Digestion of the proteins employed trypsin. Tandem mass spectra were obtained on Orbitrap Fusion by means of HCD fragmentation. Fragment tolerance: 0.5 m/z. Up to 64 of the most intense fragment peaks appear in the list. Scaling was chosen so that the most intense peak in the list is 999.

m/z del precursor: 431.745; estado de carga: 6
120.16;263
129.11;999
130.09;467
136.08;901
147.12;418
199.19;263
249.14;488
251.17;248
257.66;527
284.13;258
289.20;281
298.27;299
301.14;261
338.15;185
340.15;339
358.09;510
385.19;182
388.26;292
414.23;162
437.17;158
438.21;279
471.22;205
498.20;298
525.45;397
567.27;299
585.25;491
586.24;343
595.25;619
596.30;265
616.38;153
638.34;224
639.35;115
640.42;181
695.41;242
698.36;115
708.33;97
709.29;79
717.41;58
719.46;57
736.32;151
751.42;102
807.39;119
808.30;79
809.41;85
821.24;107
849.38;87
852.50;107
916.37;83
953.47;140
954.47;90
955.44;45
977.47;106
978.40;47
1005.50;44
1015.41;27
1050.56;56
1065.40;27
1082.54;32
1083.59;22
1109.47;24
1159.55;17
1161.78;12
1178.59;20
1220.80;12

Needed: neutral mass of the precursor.
The calculation (m/z − 1.00728) × 6 returns 2584.426 Da.

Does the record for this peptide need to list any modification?
The answer is no.

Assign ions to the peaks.
y1-H2O (129.11); immonium Y (136.08); b3 (358.09); y1 (147.12); y5 (525.45); b3-H2O (340.15); y4 (388.26); y3 (289.20); b13-H2O++ (695.41); y6 (638.34); b4 (471.22); y9 (953.47); y6 iso1 (639.35); y8 (852.50); y7 (751.42); y9 iso1 (954.47); y10 (1050.56)

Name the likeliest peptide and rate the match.
GYHLAQGNPAREIKPTTILHVAAK
Estimated confidence: confident, 99%
Also possible: -

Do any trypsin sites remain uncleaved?
Missed cleavage count: 1; located after R11.

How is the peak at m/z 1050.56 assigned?
m/z 1050.56, ion y10, the last 10 residues (PTTILHVAAK), charge 1+.

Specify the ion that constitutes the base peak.
What appears at m/z 129.11 is y1-H2O, namely the last residue (K), charge 1+ after loss of water.